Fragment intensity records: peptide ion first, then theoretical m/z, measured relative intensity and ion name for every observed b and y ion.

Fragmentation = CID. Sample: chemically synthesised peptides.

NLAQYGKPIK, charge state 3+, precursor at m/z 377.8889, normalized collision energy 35
147.113 / 1 <y1>
179.128 / 1 <y3++>
228.134 / 9 <b2>
243.176 / 1 <y4++>
260.197 / 1 <y2>
271.687 / 1 <y5++>
299.171 / 1 <b3>
353.218 / 11 <y6++>
357.250 / 2 <y3>
388.208 / 1 <b7++>
417.248 / 4 <y7++>
427.230 / 1 <b4>
436.735 / 1 <b8++>
452.766 / 100 <y8++>
485.345 / 1 <y4>
493.277 / 1 <b9++>
509.308 / 4 <y9++>
542.366 / 1 <y5>
590.293 / 1 <b5>
647.315 / 1 <b6>
705.429 / 1 <y6>
775.410 / 1 <b7>
833.488 / 1 <y7>

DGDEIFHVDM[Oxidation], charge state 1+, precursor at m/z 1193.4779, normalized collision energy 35
380.149 / 1 <y3>
417.125 / 1 <b4>
517.208 / 16 <y4>
530.209 / 1 <b5>
664.276 / 13 <y5>
677.278 / 2 <b6>
777.360 / 3 <y6>
814.337 / 45 <b7>
906.403 / 11 <y7>
913.405 / 100 <b8>
1021.430 / 3 <y8>
1028.432 / 52 <b9>
1078.451 / 31 <y9>

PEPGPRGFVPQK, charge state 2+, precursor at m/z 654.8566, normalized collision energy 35
227.103 / 2 <b2>
275.171 / 1 <y2>
317.669 / 1 <b6++>
324.155 / 1 <b3>
338.195 / 1 <y6++>
346.180 / 1 <b7++>
372.224 / 13 <y3>
381.177 / 1 <b4>
419.714 / 1 <b8++>
464.772 / 1 <y8++>
471.293 / 1 <y4>
478.230 / 1 <b5>
493.283 / 1 <y9++>
517.775 / 1 <b10++>
541.809 / 100 <y10++>
581.804 / 5 <b11++>
606.330 / 2 <y11++>
618.361 / 1 <y5>
634.331 / 1 <b6>
675.382 / 1 <y6>
691.352 / 1 <b7>
831.484 / 1 <y7>
838.421 / 1 <b8>
928.536 / 1 <y8>
937.489 / 31 <b9>
985.558 / 1 <y9>
1034.542 / 1 <b10>
1082.611 / 9 <y10>
1162.600 / 4 <b11>
1211.653 / 1 <y11>

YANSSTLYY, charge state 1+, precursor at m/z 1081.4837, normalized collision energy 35
345.145 / 1 <y2>
349.151 / 2 <b3>
436.183 / 3 <b4>
458.229 / 1 <y3>
523.215 / 2 <b5>
559.276 / 1 <y4>
624.262 / 5 <b6>
646.308 / 4 <y5>
733.340 / 3 <y6>
737.346 / 31 <b7>
847.383 / 22 <y7>
900.410 / 100 <b8>
918.420 / 4 <y8>